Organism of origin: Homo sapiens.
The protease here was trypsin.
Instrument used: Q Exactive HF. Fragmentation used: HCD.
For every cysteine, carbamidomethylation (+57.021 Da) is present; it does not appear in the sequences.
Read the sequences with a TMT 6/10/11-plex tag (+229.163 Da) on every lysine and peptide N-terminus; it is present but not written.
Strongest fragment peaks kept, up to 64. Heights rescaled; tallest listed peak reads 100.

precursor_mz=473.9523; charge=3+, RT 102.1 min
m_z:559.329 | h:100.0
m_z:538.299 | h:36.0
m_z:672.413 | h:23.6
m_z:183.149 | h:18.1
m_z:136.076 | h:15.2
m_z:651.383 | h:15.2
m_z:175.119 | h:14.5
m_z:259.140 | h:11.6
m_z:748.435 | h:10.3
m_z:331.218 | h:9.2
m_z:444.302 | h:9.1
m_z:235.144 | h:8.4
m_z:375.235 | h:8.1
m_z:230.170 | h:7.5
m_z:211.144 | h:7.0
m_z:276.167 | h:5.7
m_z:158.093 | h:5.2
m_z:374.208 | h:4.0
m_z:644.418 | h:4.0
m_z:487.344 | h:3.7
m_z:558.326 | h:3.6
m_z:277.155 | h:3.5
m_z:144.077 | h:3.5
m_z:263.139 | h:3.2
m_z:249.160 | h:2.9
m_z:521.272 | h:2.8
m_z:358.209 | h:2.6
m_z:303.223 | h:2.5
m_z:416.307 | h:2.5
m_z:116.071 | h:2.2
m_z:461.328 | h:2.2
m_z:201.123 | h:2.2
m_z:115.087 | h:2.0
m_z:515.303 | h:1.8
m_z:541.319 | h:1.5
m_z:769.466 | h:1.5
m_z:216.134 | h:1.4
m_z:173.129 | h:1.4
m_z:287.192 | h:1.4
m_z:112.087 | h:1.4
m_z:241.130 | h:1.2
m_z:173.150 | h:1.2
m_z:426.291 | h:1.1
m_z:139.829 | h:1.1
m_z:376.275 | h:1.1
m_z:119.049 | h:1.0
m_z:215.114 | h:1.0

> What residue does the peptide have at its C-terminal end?
Arginine (R).

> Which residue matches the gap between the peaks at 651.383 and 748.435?
The match is proline (P): gap 97.052, residue mass 97.053.

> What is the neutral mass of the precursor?
Evaluating 3 × (m/z − 1.00728) gives 1418.835 Da.

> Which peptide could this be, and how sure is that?
TLDLPIYVTR (99%)

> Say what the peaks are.
175.119 = y1 | 276.167 = y2 | 375.235 = y3 | 538.299 = y4 | 651.383 = y5 | 748.435 = y6 | 331.218 = b1 | 444.302 = b2 | 559.329 = b3 | 672.413 = b4 | 769.466 = b5 | 158.093 = y1-NH3 | 259.140 = y2-NH3 | 358.209 = y3-NH3 | 521.272 = y4-NH3 | 426.291 = b2-H2O | 541.319 = b3-H2O | 303.223 = a1 | 416.307 = a2 | 644.418 = a4 | 173.129 = int. VT-CO | 183.149 = int. LP-CO | 201.123 = int. VT | 211.144 = int. LP | 235.144 = int. YV-CO | 249.160 = int. IY-CO | 263.139 = int. YV | 277.155 = int. IY | 374.208 = int. PIY | 112.087 = immonium R-NH3 | 136.076 = immonium Y | 230.170 = cleaved tag

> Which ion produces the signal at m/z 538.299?
m/z 538.299 corresponds to y4, i.e. the last 4 residues (YVTR), charge 1+.

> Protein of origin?
Coatomer subunit alpha (COPA, P53621), residues 563 to 572.

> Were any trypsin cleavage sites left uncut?
No, none.

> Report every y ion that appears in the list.
y1, y2, y3, y4, y5 and y6.